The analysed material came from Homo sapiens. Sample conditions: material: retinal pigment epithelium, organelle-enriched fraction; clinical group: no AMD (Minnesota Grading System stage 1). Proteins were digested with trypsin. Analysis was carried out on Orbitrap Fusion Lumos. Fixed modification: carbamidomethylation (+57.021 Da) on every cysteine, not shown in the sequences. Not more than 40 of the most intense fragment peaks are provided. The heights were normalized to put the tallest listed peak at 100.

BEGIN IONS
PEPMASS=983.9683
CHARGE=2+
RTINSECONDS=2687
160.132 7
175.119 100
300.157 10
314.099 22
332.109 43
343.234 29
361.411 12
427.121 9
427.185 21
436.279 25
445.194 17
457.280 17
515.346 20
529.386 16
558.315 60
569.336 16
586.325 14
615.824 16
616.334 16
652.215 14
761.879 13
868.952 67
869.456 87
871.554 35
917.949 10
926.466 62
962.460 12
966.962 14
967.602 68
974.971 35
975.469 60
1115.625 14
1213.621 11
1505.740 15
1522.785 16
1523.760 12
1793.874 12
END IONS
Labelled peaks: 175.12 = y1, 314.10 = b3-18, 332.11 = b3, 427.19 = b4-18, 445.19 = b4, 515.35 = y4, 558.32 = y9(2+), 615.82 = y10(2+), 761.88 = y12(2+), 868.95 = y14(2+), 869.46 = y14(2+) 13C, 871.55 = y7, 917.95 = y15-17(2+), 926.47 = y15(2+), 974.97 = p-18(2+), 975.47 = p-17(2+), 1115.63 = y9, 1213.62 = y10-17, 1505.74 = y12-17, 1522.79 = y12
Sequence: DDTIYEDEDVKEAIRR (99%)
Elemental formula: C82H131N23O33
Calculated monoisotopic mass: 1965.9280 Da
Intensity explained: 70%
Protein match: Cytochrome b-c1 complex subunit 7 (UQCRB, P14927)
Location: 35-50
Protein's organism: Homo sapiens
Precursor neutral mass: 1965.922 Da
Order not shown by the fragments: Y5-E6, E8-D9, V10-E12, A13-R15